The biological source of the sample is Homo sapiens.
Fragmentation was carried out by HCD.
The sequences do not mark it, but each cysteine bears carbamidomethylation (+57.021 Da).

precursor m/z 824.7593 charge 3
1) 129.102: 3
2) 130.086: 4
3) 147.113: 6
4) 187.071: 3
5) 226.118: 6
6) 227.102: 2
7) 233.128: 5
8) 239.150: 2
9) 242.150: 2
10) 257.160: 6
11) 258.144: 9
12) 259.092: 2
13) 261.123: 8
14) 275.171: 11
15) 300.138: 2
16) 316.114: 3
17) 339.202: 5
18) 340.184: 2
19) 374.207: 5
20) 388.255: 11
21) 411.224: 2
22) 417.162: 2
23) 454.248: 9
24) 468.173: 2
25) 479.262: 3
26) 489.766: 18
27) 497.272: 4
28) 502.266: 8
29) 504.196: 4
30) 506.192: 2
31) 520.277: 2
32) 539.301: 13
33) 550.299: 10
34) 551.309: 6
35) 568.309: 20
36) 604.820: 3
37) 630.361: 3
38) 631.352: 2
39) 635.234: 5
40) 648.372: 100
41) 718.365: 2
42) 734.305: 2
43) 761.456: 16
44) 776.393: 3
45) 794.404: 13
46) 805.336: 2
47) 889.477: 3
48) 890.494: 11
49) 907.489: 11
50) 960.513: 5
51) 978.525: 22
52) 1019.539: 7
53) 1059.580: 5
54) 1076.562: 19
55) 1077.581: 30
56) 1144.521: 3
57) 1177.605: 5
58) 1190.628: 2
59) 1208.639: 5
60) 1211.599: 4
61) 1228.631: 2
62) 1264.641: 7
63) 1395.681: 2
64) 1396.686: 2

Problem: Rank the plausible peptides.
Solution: PQLGTAPEIAVMSTGEEIPYLQK (confidence 99%)

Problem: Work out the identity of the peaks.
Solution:
mz,ion
648.37,y5
978.53,b10
568.31,b6
1076.56,y9
761.46,y6
794.40,b8
275.17,y2
907.49,b9
890.49,y7
388.26,y3
550.30,b6-H2O
258.14,y2-NH3
261.12,int(PY)
502.27,int(PYLQ)
1019.54,y8
1264.64,y11
226.12,b2
147.11,y1
257.16,y2-H2O
960.51,b10-H2O
1059.58,b11-H2O
374.21,int(IPY)
1208.64,b12
233.13,int(PY-CO)
1177.61,y10
339.20,b3
497.27,b5
130.09,y1-NH3
889.48,b9-H2O
316.11,int(GEE)
776.39,b8-H2O
479.26,b5-H2O
129.10,y1-H2O
187.07,int(GE)
340.18,int(PEI)
259.09,int(EE)
1396.69,y12 isotope
417.16,int(TGEE)
411.22,int(APEI)
1395.68,y12
242.15,int(QL)
227.10,int(PE)
1190.63,b12-H2O

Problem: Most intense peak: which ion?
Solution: The m/z 648.372 peak is y5, meaning the last 5 residues (PYLQK), charge 1+.